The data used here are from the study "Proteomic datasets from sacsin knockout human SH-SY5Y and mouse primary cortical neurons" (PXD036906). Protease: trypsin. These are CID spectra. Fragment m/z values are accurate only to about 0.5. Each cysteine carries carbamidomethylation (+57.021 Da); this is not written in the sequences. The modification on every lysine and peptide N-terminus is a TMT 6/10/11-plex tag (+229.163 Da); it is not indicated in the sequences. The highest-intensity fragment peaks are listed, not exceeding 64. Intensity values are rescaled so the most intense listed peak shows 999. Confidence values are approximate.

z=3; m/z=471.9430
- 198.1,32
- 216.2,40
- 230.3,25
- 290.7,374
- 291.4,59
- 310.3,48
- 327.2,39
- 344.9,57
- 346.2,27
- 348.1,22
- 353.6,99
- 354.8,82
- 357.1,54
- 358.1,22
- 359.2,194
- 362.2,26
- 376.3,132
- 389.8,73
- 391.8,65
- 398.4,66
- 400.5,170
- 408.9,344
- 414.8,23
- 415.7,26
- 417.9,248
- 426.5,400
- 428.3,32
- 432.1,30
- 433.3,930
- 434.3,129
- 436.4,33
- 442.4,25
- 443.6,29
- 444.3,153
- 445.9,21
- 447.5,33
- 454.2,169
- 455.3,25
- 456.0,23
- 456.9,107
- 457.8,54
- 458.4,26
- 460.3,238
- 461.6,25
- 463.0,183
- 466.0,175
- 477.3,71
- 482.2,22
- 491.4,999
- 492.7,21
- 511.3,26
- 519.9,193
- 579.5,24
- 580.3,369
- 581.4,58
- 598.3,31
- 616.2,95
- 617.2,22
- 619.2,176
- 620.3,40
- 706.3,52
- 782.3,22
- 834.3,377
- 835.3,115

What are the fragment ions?
376.3 y1 +K
433.3 y2 +G
580.3 y3 +F
290.7 y3^2+
398.4 y5^2+ +SQ
619.2 b3 +ELF
706.3 b4 +S
353.6 b4^2+
834.3 b5 +Q
417.9 b5^2+
491.4 b6^2+ +F
519.9 b7^2+ +G
454.2 b2-H2O
408.9 b5-H2O^2+
444.3 a2
359.2 b1 or y1-NH3
466.0 parent-H2O^3+
434.3 y2 iso1
455.3 b2-H2O iso1
581.4 y3 iso1
620.3 b3 iso1
835.3 b5 iso1

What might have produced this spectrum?
ELFSQFGK [99%]

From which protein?
Polyadenylate-binding protein (Pabpc4, Q6PHQ9), residues 209 to 216.